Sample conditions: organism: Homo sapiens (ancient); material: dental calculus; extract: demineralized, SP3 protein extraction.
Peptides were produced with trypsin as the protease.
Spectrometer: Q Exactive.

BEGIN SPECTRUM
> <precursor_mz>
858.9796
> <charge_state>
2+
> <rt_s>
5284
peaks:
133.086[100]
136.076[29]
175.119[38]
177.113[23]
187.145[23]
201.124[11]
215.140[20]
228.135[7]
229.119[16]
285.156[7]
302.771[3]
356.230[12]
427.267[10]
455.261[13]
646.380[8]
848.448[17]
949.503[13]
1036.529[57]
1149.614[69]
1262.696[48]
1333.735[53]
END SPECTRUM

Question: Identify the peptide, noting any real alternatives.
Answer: GGLGVAILSTSSGLLTDR, 99%

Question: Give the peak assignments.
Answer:
- y1+, 175.119
- LT-CO internal, 187.145
- LS internal, 201.124
- LT internal, 215.140
- b3+, 228.135
- b4+, 285.156
- a6+, 427.267
- b6+, 455.261
- y8+, 848.448
- y9+, 949.503
- y10+, 1036.529
- y11+, 1149.614
- y12+, 1262.696
- y13+, 1333.735

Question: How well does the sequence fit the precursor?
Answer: The error is +1.7 ppm relative to the theoretical m/z of 858.9782.

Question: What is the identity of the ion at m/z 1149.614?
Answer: The ion at m/z 1149.614 is y11+, corresponding to the last 11 residues (LSTSSGLLTDR), charge 1+.

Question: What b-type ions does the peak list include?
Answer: b3, b4 and b6.

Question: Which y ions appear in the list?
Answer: y1, y8, y9, y10, y11, y12 and y13.